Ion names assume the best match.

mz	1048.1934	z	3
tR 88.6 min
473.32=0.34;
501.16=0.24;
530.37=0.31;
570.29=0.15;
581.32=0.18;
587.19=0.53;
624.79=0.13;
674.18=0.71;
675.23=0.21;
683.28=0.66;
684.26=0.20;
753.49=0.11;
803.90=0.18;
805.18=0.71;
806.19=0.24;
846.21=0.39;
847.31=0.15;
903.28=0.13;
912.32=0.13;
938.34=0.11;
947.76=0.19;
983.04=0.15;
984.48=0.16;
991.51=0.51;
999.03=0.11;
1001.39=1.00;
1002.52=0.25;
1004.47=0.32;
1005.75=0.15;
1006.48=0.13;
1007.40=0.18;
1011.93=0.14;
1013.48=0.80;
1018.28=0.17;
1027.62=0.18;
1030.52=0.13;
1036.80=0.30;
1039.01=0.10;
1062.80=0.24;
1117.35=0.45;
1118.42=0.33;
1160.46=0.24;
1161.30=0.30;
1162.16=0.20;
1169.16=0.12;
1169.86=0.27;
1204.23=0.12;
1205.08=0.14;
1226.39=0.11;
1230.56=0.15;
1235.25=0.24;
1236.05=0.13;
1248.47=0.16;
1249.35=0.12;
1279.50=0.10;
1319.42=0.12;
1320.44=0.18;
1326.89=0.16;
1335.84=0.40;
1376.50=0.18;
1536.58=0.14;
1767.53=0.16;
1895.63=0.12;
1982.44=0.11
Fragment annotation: 473.32 y2 | 530.37 y3 | 587.19 y4 | 674.18 y5 | 805.18 y6 | 1001.39 y8 | 501.16 y8^2+ | 1161.30 y9 | 581.32 y9^2+ | 1248.47 y10 | 624.79 y10^2+ | 753.49 y12^2+ | 803.90 y13^2+ | 912.32 y15^2+ | 1013.48 y17^2+ | 1230.56 y21^2+ | 570.29 b3 | 683.28 b4 | 846.21 b5 | 903.28 b6 | 1004.47 b7 | 1117.35 b8 | 1319.42 b10 | 1536.58 b12 | 947.76 b15^2+ | 991.51 b16^2+ | 1169.86 b19^2+ | 1235.25 b20^2+ | 1335.84 b23^2+ | 1160.46 b19-H2O^2+ | 1376.50 y11 or b11 | 675.23 y5 13C | 684.26 b4 13C | 806.19 y6 13C | 847.31 b5 13C | 1002.52 y8 13C | 1118.42 b8 13C | 1162.16 y9 13C | 1249.35 y10 13C
Best candidate: (+229.16)-INLIYGTISDGC(+57.02)TEQSC(+57.02)PVMSGGPK(+229.16) 0.99
PTMs: a TMT 6/10/11-plex tag on the N-terminus, carbamidomethylation on C12, carbamidomethylation on C17 and a TMT 6/10/11-plex tag on K25; Molecular formula: C128[13C]8H222N32[15N]2O44S3; Mass error: +1.1 ppm; Matched intensity: 76%; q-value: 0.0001; Organism: Mus musculus; Observed mass: 3141.558 Da

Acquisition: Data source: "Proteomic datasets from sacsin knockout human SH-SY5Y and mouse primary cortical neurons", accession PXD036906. Sample source (organism): Mus musculus. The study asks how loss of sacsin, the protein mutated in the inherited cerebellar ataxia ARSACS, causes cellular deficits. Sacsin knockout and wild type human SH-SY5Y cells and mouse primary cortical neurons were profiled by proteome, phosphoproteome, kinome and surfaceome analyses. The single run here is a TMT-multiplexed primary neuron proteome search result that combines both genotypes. Proteins were digested with trypsin. The data were collected using CID fragmentation. Low-resolution MS/MS; allow 0.5 m/z on fragment masses.